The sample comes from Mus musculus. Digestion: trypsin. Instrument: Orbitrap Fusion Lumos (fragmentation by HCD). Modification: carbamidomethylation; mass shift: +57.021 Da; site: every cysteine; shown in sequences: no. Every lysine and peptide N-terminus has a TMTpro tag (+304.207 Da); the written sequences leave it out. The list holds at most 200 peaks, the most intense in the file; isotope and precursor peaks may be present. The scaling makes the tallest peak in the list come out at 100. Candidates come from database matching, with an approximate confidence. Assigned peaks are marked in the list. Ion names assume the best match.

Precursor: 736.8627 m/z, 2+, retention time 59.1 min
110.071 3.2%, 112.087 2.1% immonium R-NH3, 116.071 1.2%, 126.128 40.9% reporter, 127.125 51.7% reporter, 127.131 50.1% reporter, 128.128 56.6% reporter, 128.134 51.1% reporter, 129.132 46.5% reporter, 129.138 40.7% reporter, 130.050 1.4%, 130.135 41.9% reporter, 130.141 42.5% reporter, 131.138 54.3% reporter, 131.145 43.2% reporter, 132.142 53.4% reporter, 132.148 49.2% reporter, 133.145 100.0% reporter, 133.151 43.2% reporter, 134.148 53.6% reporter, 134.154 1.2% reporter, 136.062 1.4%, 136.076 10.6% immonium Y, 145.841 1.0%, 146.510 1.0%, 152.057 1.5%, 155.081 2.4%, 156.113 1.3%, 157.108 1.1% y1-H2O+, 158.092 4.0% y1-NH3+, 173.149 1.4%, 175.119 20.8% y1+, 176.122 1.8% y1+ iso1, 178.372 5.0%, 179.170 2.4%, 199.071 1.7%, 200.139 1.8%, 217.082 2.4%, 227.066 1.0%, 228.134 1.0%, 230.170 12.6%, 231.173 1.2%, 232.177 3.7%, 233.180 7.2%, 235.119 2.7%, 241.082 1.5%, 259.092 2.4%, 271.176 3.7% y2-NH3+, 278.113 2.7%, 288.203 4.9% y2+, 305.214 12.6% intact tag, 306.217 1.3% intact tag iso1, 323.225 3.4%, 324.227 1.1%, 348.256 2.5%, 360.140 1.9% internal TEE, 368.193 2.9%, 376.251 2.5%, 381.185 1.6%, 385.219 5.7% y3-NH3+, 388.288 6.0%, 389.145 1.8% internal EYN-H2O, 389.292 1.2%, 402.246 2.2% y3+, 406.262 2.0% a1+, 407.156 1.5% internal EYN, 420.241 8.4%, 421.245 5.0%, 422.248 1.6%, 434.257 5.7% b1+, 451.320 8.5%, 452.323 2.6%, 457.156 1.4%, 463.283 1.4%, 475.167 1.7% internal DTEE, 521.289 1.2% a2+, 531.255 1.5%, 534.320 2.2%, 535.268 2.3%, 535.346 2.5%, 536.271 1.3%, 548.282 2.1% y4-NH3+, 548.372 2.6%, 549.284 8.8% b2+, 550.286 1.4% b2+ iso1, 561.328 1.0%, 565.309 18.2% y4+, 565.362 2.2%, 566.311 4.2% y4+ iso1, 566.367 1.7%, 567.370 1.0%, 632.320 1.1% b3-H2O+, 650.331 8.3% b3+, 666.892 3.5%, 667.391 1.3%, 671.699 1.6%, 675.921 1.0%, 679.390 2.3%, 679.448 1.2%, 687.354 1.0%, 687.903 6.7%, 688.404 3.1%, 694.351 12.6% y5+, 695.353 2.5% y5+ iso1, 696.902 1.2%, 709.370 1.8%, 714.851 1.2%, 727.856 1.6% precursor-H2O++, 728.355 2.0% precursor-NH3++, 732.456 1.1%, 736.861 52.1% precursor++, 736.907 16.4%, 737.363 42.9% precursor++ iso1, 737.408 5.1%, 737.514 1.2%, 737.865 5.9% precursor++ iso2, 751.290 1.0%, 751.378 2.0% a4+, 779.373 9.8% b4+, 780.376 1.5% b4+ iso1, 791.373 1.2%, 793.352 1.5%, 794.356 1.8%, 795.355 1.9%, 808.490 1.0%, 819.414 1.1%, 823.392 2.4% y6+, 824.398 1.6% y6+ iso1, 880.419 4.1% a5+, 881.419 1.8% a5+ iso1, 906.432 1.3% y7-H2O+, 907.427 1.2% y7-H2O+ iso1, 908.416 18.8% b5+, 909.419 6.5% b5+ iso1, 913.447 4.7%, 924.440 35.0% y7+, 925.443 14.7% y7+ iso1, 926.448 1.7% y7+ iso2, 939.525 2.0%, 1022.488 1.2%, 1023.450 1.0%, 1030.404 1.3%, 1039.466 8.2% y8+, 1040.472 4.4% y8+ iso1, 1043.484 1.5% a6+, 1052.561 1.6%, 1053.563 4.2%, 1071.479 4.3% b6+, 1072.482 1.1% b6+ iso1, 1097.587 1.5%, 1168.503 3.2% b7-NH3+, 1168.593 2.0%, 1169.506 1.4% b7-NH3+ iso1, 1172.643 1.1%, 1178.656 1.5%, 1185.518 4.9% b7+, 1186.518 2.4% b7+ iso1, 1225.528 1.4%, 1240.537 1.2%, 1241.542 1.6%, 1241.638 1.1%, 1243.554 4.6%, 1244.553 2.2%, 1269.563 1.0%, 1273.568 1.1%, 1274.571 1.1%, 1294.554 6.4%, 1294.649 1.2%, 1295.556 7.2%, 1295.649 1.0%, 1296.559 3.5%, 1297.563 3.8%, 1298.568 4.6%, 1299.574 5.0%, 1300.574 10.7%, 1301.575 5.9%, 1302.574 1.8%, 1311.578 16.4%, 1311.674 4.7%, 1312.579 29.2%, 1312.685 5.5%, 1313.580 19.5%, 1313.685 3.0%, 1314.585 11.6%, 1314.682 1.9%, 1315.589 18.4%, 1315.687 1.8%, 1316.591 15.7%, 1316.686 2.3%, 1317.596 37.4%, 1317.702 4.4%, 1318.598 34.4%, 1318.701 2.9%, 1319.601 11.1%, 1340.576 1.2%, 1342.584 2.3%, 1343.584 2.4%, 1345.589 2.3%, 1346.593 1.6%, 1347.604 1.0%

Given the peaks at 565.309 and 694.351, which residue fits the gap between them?
Subtraction gives 129.042, which matches the residue mass of glutamate (E) (129.043).

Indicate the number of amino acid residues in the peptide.
Peptide length = 9 residues.

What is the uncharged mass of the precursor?
1471.711 Da, the result of (m/z minus 1.00728) times 2.

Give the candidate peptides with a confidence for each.
EDTEEYNLR - 0.99